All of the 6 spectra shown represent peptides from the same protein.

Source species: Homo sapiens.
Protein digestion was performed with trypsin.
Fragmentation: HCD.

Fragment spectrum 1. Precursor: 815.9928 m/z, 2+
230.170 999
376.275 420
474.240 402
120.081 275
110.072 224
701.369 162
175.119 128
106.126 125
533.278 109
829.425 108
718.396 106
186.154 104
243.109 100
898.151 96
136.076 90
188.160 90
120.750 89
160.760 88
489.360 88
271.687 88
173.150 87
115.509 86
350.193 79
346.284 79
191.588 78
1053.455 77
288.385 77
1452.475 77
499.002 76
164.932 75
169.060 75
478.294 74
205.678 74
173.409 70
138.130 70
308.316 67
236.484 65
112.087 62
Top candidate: (+229.16)-EDLNQVITIK(+229.16) (99%)
Peaks accounted for:
- 230.170: tag ion
- 376.275: y1
- 474.240: b2
- 489.360: y2
- 701.369: b4
- 829.425: b5

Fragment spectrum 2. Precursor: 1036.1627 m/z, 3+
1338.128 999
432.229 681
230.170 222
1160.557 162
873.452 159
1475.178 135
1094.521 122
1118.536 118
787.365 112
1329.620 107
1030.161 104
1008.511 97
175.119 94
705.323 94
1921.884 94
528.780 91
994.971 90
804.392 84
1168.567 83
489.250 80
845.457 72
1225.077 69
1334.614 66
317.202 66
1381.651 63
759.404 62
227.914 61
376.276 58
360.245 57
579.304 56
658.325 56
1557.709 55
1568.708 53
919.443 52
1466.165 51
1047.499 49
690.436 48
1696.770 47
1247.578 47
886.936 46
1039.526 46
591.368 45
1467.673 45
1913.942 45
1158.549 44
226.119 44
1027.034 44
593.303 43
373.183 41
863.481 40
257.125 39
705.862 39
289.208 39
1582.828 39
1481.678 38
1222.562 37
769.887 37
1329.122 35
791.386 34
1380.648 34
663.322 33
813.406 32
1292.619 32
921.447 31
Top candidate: (+229.16)-SDPEELREPQQSFSEAQQQLC(+57.02)NTR (99%)
Peaks accounted for:
- 175.119: y1
- 226.119: internal PQ
- 230.170: tag ion
- 257.125: internal QQ
- 289.208: a1
- 317.202: b1
- 373.183: y3-NH3
- 432.229: b2
- 528.780: b7++
- 593.303: b8++
- 658.325: b4
- 663.322: y5
- 705.862: b10++
- 769.887: b11++
- 787.365: b5
- 791.386: y6
- 804.392: b12-H2O++
- 813.406: b12++
- 886.936: b13++
- 919.443: y7
- 921.447: b14-H2O++
- 994.971: b15++
- 1030.161: prec-H2O+++
- 1039.526: b7-NH3
- 1047.499: y8
- 1094.521: b17++
- 1118.536: y9
- 1158.549: b18++
- 1160.557: y19++
- 1168.567: b8-NH3
- 1225.077: y20++
- 1247.578: y10
- 1329.122: y22-H2O++
- 1329.620: y22-NH3++
- 1334.614: y11
- 1338.128: y22++
- 1481.678: y12
- 1568.708: y13
- 1696.770: y14
- 1921.884: y16

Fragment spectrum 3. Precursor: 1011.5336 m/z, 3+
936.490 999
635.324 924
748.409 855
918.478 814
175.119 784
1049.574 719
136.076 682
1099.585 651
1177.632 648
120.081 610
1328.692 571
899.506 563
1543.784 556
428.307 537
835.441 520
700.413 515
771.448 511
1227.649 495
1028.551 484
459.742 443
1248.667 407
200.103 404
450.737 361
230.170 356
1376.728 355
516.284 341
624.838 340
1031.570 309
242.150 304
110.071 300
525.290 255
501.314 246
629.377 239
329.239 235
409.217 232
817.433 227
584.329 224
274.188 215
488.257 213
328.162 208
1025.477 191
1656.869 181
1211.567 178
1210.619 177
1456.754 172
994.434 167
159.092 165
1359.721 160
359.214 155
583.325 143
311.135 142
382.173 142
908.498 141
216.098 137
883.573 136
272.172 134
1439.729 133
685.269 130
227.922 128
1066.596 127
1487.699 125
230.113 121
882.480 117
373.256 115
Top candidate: (+229.16)-EEFISTLQAQLSQTQAEQAAQQVVR (99%)
Peaks accounted for:
- 120.081: Imm-F
- 175.119: y1
- 200.103: internal QA
- 216.098: internal SQ
- 230.113: internal QT
- 230.170: tag ion
- 242.150: internal LQ
- 274.188: y2
- 328.162: internal QAQ
- 359.214: b1
- 373.256: y3
- 488.257: b2
- 501.314: y4
- 629.377: y5
- 635.324: b3
- 700.413: y6
- 748.409: b4
- 771.448: y7
- 817.433: b5-H2O
- 835.441: b5
- 882.480: y8-NH3
- 899.506: y8
- 908.498: a6
- 918.478: b6-H2O
- 936.490: b6
- 1028.551: y9
- 1031.570: b7-H2O
- 1049.574: b7
- 1099.585: y10
- 1177.632: b8
- 1210.619: y11-NH3
- 1227.649: y11
- 1248.667: b9
- 1328.692: y12
- 1376.728: b10
- 1439.729: y13-NH3
- 1456.754: y13
- 1543.784: y14
- 1656.869: y15

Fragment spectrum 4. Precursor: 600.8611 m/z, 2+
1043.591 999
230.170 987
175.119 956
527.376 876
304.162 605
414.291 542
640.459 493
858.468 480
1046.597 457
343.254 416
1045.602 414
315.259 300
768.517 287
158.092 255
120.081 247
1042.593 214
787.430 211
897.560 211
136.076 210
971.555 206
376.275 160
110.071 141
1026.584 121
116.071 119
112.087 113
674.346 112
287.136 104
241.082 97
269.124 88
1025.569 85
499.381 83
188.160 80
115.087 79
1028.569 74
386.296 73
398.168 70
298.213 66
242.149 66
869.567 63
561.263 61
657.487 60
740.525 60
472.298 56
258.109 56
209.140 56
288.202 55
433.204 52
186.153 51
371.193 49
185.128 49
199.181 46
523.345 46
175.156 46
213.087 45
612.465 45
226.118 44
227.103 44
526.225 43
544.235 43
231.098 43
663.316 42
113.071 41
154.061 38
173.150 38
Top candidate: (+229.16)-LALLQEER (99%)
Peaks accounted for:
- 112.087: Imm-R-NH3
- 158.092: y1-NH3
- 175.119: y1
- 185.128: internal AL
- 230.170: tag ion
- 242.149: internal LQ
- 258.109: internal QE
- 287.136: y2-NH3
- 298.213: internal ALL
- 304.162: y2
- 315.259: a1
- 343.254: b1
- 371.193: internal LQE
- 386.296: a2
- 414.291: b2
- 433.204: y3
- 499.381: a3
- 527.376: b3
- 544.235: y4-NH3
- 561.263: y4
- 612.465: a4
- 640.459: b4
- 674.346: y5
- 740.525: a5
- 768.517: b5
- 787.430: y6
- 858.468: y7
- 869.567: a6
- 897.560: b6

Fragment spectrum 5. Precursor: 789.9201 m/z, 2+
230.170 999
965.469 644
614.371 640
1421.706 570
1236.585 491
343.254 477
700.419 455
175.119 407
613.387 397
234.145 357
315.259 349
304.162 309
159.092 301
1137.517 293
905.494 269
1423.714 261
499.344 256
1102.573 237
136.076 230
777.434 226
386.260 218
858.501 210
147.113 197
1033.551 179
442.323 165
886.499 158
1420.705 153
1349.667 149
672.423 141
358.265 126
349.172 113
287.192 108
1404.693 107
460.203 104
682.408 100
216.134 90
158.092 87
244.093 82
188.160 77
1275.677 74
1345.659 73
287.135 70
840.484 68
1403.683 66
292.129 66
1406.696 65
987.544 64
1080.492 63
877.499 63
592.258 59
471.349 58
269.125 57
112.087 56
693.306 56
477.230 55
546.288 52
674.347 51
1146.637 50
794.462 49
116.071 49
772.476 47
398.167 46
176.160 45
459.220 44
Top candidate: (+229.16)-IVGDYQQLEER (99%)
Peaks accounted for:
- 112.087: Imm-R-NH3
- 136.076: Imm-Y
- 158.092: y1-NH3
- 175.119: y1
- 230.170: tag ion
- 287.135: y2-NH3
- 292.129: internal YQ
- 304.162: y2
- 315.259: a1
- 343.254: b1
- 442.323: b2
- 471.349: a3
- 499.344: b3
- 546.288: y4
- 614.371: b4
- 674.347: y5
- 777.434: b5
- 877.499: a6
- 905.494: b6
- 965.469: y7
- 1033.551: b7
- 1080.492: y8
- 1137.517: y9
- 1146.637: b8
- 1236.585: y10
- 1275.677: b9

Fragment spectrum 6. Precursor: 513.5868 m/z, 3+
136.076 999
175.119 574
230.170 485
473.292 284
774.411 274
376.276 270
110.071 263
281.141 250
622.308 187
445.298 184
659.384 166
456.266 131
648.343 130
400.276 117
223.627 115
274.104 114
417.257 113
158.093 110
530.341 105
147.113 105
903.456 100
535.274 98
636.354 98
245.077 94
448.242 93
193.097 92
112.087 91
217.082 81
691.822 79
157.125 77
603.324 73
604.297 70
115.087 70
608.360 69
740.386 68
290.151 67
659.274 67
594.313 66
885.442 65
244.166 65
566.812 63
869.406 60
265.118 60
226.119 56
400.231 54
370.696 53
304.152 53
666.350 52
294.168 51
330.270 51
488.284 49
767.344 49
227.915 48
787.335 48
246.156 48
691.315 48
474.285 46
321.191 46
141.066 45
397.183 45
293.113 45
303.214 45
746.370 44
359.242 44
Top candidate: (+229.16)-SMSSLQDDRDR (99%)
Peaks accounted for:
- 112.087: Imm-R-NH3
- 158.093: y1-NH3
- 175.119: y1
- 223.627: y3++
- 230.170: tag ion
- 281.141: y4++
- 448.242: b2
- 535.274: b3
- 594.313: a4
- 604.297: b4-H2O
- 622.308: b4
- 659.274: y5-NH3
- 787.335: y6-NH3

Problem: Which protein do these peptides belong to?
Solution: Golgin subfamily B member 1 (GOLGB1, Q14789).